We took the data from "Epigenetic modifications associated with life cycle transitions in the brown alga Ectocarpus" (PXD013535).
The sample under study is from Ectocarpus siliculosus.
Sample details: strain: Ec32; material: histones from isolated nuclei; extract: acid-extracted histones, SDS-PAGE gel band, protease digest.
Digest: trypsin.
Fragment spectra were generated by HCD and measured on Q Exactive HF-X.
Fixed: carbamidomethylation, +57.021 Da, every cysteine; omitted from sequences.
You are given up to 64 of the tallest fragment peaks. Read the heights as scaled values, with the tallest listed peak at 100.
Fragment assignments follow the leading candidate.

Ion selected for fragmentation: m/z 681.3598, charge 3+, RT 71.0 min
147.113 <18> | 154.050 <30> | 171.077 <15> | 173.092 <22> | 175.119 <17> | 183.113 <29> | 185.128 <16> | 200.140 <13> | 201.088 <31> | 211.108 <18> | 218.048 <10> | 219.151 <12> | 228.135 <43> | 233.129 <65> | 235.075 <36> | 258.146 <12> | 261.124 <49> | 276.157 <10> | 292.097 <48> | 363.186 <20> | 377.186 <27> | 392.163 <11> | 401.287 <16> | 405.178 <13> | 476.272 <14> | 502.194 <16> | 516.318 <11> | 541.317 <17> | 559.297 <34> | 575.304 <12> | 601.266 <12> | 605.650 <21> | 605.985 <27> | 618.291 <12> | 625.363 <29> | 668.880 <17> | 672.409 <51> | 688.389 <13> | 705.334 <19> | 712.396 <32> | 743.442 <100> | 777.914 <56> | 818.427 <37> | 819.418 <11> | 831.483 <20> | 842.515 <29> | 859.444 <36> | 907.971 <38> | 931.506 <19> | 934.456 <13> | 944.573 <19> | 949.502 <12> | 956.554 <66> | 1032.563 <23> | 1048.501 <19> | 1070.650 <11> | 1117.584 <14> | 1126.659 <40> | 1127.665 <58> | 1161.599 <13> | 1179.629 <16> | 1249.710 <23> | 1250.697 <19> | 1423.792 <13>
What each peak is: 147.113 -> y1 | 173.092 -> y3-H2O(2+) | 200.140 -> a2 | 211.108 -> b2-NH3 | 228.135 -> b2 | 258.146 -> y2-H2O | 276.157 -> y2 | 363.186 -> y3 | 392.163 -> int. PYM | 476.272 -> y4 | 541.317 -> y9(2+) | 605.650 -> y16(3+) | 605.985 -> y16(3+) 13C | 625.363 -> y11(2+) | 668.880 -> y12(2+) | 712.396 -> y13(2+) | 777.914 -> y14(2+) | 831.483 -> y7 | 859.444 -> y15(2+) | 907.971 -> y16(2+) | 944.573 -> y8 | 1249.710 -> y11 | 1423.792 -> y13
Suggested sequence: INPYMSSPAHIELILSEK
Match confidence: 99%
Explained intensity: 33%
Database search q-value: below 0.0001
Protein: 60S ribosomal protein L17 (Esi_0263_0041, D7FU31)
Observed mass: 2041.058 Da
Residues whose order the peaks leave open: I1-N2, P8-A9, E12-I14